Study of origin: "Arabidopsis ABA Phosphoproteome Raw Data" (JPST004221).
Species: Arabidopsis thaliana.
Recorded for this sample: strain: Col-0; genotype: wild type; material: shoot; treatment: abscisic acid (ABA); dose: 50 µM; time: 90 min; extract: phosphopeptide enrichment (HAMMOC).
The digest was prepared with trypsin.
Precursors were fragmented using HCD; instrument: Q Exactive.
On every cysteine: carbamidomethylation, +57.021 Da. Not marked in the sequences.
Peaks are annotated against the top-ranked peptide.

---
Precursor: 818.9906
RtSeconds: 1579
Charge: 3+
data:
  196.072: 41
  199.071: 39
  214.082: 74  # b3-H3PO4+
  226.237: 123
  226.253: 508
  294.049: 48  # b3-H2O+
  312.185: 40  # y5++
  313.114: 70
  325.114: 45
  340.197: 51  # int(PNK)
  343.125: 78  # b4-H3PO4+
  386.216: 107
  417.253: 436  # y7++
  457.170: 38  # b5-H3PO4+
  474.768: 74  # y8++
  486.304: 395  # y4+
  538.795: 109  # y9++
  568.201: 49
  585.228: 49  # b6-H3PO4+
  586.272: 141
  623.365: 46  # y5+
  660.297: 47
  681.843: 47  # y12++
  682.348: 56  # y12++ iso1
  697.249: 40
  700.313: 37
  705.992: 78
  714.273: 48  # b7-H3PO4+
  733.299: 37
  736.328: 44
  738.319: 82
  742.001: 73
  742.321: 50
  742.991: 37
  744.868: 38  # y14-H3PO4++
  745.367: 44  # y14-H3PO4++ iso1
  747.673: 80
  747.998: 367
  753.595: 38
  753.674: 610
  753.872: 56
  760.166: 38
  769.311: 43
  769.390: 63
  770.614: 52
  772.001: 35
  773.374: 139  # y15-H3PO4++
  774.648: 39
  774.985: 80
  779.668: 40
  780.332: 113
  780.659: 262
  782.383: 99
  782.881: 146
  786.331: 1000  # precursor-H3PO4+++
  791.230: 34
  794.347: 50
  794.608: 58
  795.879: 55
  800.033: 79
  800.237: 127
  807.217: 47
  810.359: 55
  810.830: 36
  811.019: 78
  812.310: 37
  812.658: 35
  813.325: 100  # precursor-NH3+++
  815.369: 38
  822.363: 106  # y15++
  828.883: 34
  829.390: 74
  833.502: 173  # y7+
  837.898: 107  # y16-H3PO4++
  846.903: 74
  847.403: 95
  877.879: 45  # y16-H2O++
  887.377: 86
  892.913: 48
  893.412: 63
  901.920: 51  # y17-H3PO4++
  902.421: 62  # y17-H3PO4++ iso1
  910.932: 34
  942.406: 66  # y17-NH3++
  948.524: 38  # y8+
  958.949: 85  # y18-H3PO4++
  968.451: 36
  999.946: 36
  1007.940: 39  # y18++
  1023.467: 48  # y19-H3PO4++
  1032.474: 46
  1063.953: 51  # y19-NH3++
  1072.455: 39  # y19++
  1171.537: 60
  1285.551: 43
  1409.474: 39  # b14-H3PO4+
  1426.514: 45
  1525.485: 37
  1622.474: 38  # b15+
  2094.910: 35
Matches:
1. S(ph)GSENQEGGS(ph)GNDQDPLHPNKK [more likely than not]
2. SGS(ph)ENQEGGS(ph)GNDQDPLHPNKK [less likely]
Observed mass: 2453.950 Da